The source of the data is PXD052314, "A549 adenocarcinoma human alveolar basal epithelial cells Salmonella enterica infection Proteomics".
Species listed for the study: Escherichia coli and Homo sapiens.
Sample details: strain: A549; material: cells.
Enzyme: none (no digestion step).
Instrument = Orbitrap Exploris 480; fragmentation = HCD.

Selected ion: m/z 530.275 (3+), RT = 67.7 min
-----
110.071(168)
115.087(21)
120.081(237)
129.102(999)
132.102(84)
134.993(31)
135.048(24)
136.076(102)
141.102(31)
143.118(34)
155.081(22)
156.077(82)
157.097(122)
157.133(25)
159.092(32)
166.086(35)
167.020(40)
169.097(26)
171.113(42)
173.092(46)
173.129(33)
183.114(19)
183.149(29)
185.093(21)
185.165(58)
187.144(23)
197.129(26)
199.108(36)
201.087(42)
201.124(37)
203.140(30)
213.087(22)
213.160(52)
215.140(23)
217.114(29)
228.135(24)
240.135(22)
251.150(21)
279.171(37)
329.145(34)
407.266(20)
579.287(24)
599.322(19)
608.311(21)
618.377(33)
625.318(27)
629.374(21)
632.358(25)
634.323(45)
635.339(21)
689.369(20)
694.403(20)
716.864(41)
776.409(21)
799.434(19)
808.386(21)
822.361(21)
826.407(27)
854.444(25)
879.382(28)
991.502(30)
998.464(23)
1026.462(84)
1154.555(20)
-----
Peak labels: 110.071 Imm-H | 120.081 Imm-F | 129.102 a2 | 143.118 internal VA-CO | 157.097 b2 | 166.086 y1 | 171.113 internal VA | 173.092 internal AE-CO | 201.087 internal AE | 228.135 b3 | 251.150 internal LH | 279.171 y2 | 329.145 internal AEQ | 407.266 y3 | 608.311 y10-NH3++ | 716.864 y12++ | 854.444 y7 | 991.502 y8
Peptide call: GVAEQLHNEGFKLF
How sure: 99%
Lower-ranked matches: nothing close
Calculated monoisotopic mass: 1587.8045 Da
Cleavages seen: 7 of 13
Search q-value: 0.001
From protein: Carbamoyl-phosphate synthase [ammonia], mitochondrial (CPS1, P31327)
Location: 1376-1389
Order taken from the database: G1-V2, E4-L6, N8-F11